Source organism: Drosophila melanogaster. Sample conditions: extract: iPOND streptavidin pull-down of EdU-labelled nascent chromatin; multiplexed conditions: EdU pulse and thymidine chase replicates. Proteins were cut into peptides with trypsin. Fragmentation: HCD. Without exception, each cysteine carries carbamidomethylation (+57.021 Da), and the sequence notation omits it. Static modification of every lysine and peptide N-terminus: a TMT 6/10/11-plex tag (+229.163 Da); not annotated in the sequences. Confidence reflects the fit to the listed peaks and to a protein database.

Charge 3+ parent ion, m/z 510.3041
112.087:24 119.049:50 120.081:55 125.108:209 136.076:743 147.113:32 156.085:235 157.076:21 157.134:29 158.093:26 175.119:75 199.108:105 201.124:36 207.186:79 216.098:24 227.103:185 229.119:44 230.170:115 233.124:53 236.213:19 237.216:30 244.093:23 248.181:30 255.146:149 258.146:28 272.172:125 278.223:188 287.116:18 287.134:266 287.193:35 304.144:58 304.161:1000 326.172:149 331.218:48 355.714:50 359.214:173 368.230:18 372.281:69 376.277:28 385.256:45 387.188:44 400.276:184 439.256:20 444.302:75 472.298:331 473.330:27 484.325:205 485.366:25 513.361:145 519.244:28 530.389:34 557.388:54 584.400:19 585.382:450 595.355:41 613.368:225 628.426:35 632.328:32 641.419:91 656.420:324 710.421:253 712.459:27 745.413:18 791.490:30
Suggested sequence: ELLAYPEVIPR
Match confidence: almost certain
Not ruled out: n/a
Modified residues: only the fixed ones | Elemental formula: C69[13C]4H118N15[15N]O19 | Explained intensity: 56% | Backbone bonds with an ion: 10 of 10 | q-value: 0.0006 | Taxon: Drosophila melanogaster | Residues whose order the peaks leave open: none
Ions assigned:
112.087:24[imm R-NH3] 119.049:50[?] 120.081:55[?] 125.108:209[?] 136.076:743[imm Y] 147.113:32[?] 156.085:235[?] 157.076:21[?] 157.134:29[?] 158.093:26[y1-NH3] 175.119:75[y1] 199.108:105[int. PE-CO] 201.124:36[int. EV-CO] 207.186:79[?] 216.098:24[?] 227.103:185[int. PE] 229.119:44[int. EV] 230.170:115[cleaved tag] 233.124:53[?] 236.213:19[?] 237.216:30[?] 244.093:23[?] 248.181:30[?] 255.146:149[y2-NH3] 258.146:28[?] 272.172:125[y2] 278.223:188[?] 287.116:18[?] 287.134:266[?] 287.193:35[?] 304.144:58[?] 304.161:1000[?] 326.172:149[int. PEV] 331.218:48[a1] 355.714:50[y6++] 359.214:173[b1] 368.230:18[y3-NH3] 372.281:69[?] 376.277:28[?] 385.256:45[y3] 387.188:44[?] 400.276:184[?] 439.256:20[int. PEVI] 444.302:75[a2] 472.298:331[b2] 473.330:27[?] 484.325:205[y4] 485.366:25[?] 513.361:145[?] 519.244:28[?] 530.389:34[?] 557.388:54[a3] 584.400:19[?] 585.382:450[b3] 595.355:41[y5-H2O] 613.368:225[y5] 628.426:35[a4] 632.328:32[?] 641.419:91[?] 656.420:324[b4] 710.421:253[y6] 712.459:27[?] 745.413:18[?] 791.490:30[?]